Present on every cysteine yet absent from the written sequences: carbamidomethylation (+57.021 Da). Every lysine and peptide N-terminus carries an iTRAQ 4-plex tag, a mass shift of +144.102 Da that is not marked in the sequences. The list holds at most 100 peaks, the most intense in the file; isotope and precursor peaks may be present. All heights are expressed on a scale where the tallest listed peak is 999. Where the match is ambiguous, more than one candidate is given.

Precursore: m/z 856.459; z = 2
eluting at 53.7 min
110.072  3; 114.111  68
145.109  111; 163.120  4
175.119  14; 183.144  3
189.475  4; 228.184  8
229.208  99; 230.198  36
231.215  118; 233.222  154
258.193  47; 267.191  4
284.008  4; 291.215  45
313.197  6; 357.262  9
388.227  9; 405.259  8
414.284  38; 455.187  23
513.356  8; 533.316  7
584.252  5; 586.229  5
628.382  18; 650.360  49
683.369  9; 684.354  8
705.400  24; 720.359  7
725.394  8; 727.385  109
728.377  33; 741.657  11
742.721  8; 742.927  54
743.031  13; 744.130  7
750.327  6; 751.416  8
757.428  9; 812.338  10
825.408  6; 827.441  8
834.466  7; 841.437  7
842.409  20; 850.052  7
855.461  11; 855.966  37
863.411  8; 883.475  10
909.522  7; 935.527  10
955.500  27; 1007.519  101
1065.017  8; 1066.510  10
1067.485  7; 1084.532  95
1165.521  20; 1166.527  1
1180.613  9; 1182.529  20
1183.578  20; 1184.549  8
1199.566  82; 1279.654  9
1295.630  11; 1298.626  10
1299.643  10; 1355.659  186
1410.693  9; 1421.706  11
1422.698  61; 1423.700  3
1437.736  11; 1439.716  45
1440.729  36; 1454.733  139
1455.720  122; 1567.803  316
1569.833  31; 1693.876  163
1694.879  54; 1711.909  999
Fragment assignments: 291.215 -> y1 +K, 405.259 -> y2 +N, 533.316 -> y3 +Q, 705.400 -> y5 +TA, 842.409 -> y6 +D(na), 955.500 -> y7 +I, 1084.532 -> y8 +E, 1199.566 -> y9 +D, 1298.626 -> y10 +V, 1355.659 -> y11 +G, 1454.733 -> y12 +V, 258.193 -> b1 +I, 357.262 -> b2 +V, 414.284 -> b3 +G, 513.356 -> b4 +V, 628.382 -> b5 +D, 757.428 -> b6 +E, 1007.519 -> b8 +ID(na), 1421.706 -> b12, 388.227 -> y2-NH3, 1066.510 -> y8-H2O, 1182.529 -> y9-NH3, 230.198 -> a1, 1711.909 -> precursor, 145.109 -> cleaved tag, 114.111 -> reporter
Candidates: {"IVGVDEIDTAQNK, carrying a sodium ion in place of a proton (+21.982 Da) at an undetermined site": "90%"}
Protein: Transcription elongation factor GreB (greB, A0A1D3GV74)
Observed mass: 1710.903 Da

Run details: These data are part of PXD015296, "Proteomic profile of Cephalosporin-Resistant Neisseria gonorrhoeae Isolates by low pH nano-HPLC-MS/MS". Material from Neisseria gonorrhoeae was analysed. Digestion enzyme: trypsin. Recorded on Q Exactive.